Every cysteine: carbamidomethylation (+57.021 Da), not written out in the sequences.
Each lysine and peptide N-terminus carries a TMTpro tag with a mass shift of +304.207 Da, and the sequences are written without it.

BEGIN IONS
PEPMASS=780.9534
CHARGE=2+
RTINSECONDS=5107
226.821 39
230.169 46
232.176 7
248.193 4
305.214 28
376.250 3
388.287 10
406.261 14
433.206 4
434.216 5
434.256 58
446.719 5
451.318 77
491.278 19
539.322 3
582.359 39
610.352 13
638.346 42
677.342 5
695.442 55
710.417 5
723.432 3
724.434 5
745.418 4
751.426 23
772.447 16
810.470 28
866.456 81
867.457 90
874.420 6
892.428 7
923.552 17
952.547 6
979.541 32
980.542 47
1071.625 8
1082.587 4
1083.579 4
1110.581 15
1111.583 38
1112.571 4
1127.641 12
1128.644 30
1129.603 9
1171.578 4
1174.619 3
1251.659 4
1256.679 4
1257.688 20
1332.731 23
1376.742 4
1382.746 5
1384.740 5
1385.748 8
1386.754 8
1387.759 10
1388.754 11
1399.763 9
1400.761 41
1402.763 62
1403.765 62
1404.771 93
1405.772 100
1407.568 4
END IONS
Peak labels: 867.46 b_5 M+1, 866.46 b_5, 451.32 y_1, 434.26 b_1, 695.44 y_3, 638.35 b_3, 582.36 y_2, 979.54 b_6, 305.21 cleaved tag, 810.47 y_4, 751.43 b_4, 491.28 b_2, 923.55 y_5, 1110.58 b_7, 406.26 a_1, 610.35 a_3, 1127.64 y_7, 433.21 internal GFLD, 1082.59 a_7, 723.43 a_4
Top hit: EGFLDLMK
Chance of being right: 99%
Modifications: only the fixed ones | Theoretical neutral mass: 1559.8878 Da | Error: +2.8 ppm | Matched intensity: 45% | Backbone bonds with an ion: 7 of 7 | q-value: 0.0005 | Order not fixed by the main ion series: none

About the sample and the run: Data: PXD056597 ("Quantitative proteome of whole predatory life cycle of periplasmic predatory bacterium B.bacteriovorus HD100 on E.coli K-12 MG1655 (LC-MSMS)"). Organism: Bdellovibrio bacteriovorus HD100. Conditions of this sample: strain: HD100 and K-12 MG1655; material: cell pellet; genotype: wild type; medium: Ca/HEPES buffer. For digestion, trypsin was used. Tandem mass spectra were obtained on Orbitrap Fusion Lumos.